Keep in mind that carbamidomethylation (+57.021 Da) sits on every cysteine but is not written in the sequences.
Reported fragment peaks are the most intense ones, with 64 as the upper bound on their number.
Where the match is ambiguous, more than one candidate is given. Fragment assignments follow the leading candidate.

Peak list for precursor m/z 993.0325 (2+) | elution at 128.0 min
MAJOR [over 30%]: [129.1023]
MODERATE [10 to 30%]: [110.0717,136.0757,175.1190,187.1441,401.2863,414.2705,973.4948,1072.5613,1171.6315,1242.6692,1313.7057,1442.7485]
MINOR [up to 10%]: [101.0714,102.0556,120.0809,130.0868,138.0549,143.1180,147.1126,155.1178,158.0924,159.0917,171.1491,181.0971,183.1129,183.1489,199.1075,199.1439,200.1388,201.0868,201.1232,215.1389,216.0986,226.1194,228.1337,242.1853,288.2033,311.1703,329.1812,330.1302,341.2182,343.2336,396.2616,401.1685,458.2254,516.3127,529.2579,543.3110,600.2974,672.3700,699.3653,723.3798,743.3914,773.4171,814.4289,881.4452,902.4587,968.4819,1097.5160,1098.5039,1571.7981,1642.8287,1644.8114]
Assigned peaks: [(101.0714, "Q immonium"), (102.0556, "E immonium"), (158.0924, "y1-NH3"), (171.1491, "internal VV-CO"), (175.1190, "y1"), (187.1441, "a2"), (199.1439, "internal VV"), (200.1388, "internal KA"), (201.0868, "internal AE"), (215.1389, "b2"), (242.1853, "internal LK"), (288.2033, "y2"), (311.1703, "internal KAE-H2O"), (329.1812, "internal KAE"), (330.1302, "internal AEE"), (341.2182, "internal AAVV"), (343.2336, "b3"), (396.2616, "b4-H2O"), (401.1685, "internal AEEA"), (401.2863, "y3"), (414.2705, "b4"), (458.2254, "internal KAEE"), (516.3127, "y4"), (543.3110, "b5"), (743.3914, "b7"), (773.4171, "y6"), (814.4289, "b8"), (902.4587, "y7"), (973.4948, "y8"), (1072.5613, "y9"), (1171.6315, "y10"), (1242.6692, "y11"), (1313.7057, "y12"), (1442.7485, "y13"), (1571.7981, "y14"), (1642.8287, "y15")]
Putative peptide: TLKAEEAAVVAEQEDLLR
Reliability: confident
PTMs: none
Molecular formula: C85H145N23O31
Explained intensity: 59%
Bond coverage: 15 of 17
From protein: Golgin subfamily A member 1 (GOLGA1, Q92805)
Organism: Homo sapiens
Measured neutral mass: 1984.050 Da
Residues whose order the peaks leave open: T1-L2, Q13-E14

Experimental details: Sample source (organism): Homo sapiens. Breast tumor biopsy proteomes were interpreted against reference proteome profiles of primary mammary fibroblasts (quiescent, TGFβ- or IL-1β-treated) and of a breast carcinoma cell line. This dataset holds the reference profile of untreated ZR-75-1 breast cancer cells, cytoplasmic fraction, analysed by label-free shotgun proteomics. Proteolysis: trypsin. The data were collected using HCD fragmentation.